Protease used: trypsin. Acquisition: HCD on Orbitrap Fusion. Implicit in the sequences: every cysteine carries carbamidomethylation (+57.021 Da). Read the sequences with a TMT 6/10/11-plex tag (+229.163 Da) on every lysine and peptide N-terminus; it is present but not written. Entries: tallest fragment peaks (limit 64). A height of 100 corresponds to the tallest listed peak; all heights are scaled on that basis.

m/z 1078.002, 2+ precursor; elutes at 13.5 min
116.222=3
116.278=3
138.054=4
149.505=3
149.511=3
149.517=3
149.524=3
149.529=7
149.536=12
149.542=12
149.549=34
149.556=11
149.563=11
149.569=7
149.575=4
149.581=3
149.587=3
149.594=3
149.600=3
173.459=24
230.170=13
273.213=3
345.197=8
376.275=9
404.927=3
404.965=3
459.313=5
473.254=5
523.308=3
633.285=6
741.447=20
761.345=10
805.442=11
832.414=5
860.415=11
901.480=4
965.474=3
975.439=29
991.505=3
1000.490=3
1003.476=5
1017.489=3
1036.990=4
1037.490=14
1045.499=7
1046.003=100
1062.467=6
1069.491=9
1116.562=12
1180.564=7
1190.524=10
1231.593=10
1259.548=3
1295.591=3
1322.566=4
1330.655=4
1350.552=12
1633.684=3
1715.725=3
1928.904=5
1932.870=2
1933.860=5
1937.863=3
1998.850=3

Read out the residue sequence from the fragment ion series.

The uncharged mass of the precursor at m/z 1078.002 (2+) is 2153.989 Da.

y ladder as read from the C-terminus, with water plus a proton (19.018) as the base:
y1 376.275: +357.257 = K(+229.16)
y2 523.308: +147.033 = M(+15.99)
y 805.442: +282.134 = an open gap
y 965.474: +160.032 = C(+57.02)
y 1180.564: +215.090 = tentatively N + T, or Q + S, order unknown
y 1295.591: +115.027 = D
Gap from the last y ion to MH+: 859.41 = an open gap

The b ions, taken from the N-terminus, build up from a proton (1.007):
b1 345.197: +344.190 = D with the terminal +229.16
b2 473.254: +128.057 = Q
b3 633.285: +160.031 = C(+57.02)
b4 761.345: +128.060 = Q
b5 860.415: +99.070 = V
b6 975.439: +115.024 = D
b7 1062.467: +87.028 = S
b8 1190.524: +128.057 = Q
b9 1350.552: +160.028 = C(+57.02)

These steps get as far as DQCQVDSQC(282.134 Da)M[Oxidation]K, leaving the gaps open.

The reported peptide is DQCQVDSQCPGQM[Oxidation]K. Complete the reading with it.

Gap 282.134 -> PGQ (282.133)
Whole peptide: calculated 2153.991 Da, measured 2153.989.

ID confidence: confident
Interpreted peaks: cleaved tag = 230.170; b1 = 345.197; y1 = 376.275; y2-CH4SO = 459.313; b2 = 473.254; y2 = 523.308; b3 = 633.285; y5-CH4SO = 741.447; b4 = 761.345; y5 = 805.442; a5 = 832.414; b5 = 860.415; y6-CH4SO = 901.480; y6 = 965.474; b6 = 975.439; parent-CH4SO++ = 1046.003; b7 = 1062.467; parent-NH3++ = 1069.491; y8-CH4SO = 1116.562; y8 = 1180.564; b8 = 1190.524; y9-CH4SO = 1231.593; y9 = 1295.591; a9 = 1322.566; y10-CH4SO = 1330.655; b9 = 1350.552; b13-CH4SO = 1715.725